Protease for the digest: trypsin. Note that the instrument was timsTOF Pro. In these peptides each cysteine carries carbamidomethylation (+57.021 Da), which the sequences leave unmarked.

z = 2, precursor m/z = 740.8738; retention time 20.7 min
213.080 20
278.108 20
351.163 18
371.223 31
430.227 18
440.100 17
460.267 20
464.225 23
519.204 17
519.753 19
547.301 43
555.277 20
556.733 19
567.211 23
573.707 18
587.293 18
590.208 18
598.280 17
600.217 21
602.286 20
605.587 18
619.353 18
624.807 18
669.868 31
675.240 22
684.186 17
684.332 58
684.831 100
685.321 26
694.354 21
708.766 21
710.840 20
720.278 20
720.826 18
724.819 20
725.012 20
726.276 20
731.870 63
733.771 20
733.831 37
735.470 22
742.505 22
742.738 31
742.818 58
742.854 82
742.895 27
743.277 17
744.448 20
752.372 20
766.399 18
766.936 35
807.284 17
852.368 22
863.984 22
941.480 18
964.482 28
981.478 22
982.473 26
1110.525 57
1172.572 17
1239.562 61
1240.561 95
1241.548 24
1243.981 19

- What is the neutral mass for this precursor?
  From (m/z − 1.00728) × 2 we get 1479.733 Da.

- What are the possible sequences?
  IKEESEAFSEALK
Reliability: secure, 99%

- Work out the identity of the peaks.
  371.223: b3 | 460.267: y4 | 547.301: y5 | 587.293: b5 | 602.286: b11-H2O^2 | 684.332: y12^2 | 731.870: p-H2O^2 | 981.478: y9 | 982.473: y9 isotope | 1110.525: y10 | 1239.562: y11

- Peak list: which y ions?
  y4, y5, y9, y10, y11 and y12.

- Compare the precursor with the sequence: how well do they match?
  Computed m/z 740.8801, giving -8.5 ppm error.